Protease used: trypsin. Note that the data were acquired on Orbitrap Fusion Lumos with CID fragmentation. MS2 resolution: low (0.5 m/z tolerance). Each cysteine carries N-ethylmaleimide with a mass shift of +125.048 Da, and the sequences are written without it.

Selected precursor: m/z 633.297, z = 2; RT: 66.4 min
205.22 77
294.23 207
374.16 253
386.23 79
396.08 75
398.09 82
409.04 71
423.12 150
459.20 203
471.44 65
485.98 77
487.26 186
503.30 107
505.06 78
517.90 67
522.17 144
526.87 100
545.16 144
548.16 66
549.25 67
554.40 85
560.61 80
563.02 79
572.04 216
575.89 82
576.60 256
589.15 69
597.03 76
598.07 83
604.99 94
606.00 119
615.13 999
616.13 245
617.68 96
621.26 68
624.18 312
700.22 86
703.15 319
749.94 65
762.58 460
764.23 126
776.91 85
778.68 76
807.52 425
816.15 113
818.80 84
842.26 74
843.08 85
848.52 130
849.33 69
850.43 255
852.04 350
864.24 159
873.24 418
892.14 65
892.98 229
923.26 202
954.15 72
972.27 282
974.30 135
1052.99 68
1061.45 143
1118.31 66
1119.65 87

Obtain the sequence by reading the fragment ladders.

Precursor m/z 633.297, charge 2+, neutral mass 1264.579 Da.

Stepping through the y ions from the C-terminus, beginning from water plus a proton (19.018):
y 409.04: +390.02 = a gap that this step does not resolve
y 572.04: +163.00 = Y
y 703.15: +131.11 = M
y 816.15: +113.00 = L/I
y 873.24: +57.09 = G
y 974.30: +101.06 = T
y 1061.45: +87.15 = S
y 1118.31: +56.86 = G
Last y ion to whole peptide (MH+): 147.28 = F

For the b series, read from the N-terminus and start from a proton (1.007):
b 563.02: +562.01 = a gap that this step does not resolve
b 972.27: +409.25 = a gap that this step does not resolve
The whole peptide (MH+ - H2O) lies 275.31 above the last b ion, matching possibly F + K/Q, or K/Q + M(+15.99)

b 972.27 plus y 409.04 differs from the neutral mass plus two protons by 114.72 = D

Reading, N- to C-terminus: FGSTGLMYD<275.31> (unresolved stretches are given as masses). I and L are not distinguished.

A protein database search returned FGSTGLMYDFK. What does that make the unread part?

FK accounts for the 275.31 gap (calc. 275.163).
The whole peptide comes to 1264.580 Da, against 1264.579 measured.

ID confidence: very strong, 99%
Fragment matches: 409.04 [y3], 545.16 [b6-H2O], 563.02 [b6], 572.04 [y4], 624.18 [p-H2O++], 703.15 [y5], 816.15 [y6], 873.24 [y7], 954.15 [b9-H2O], 972.27 [b9], 974.30 [y8], 1061.45 [y9], 1118.31 [y10]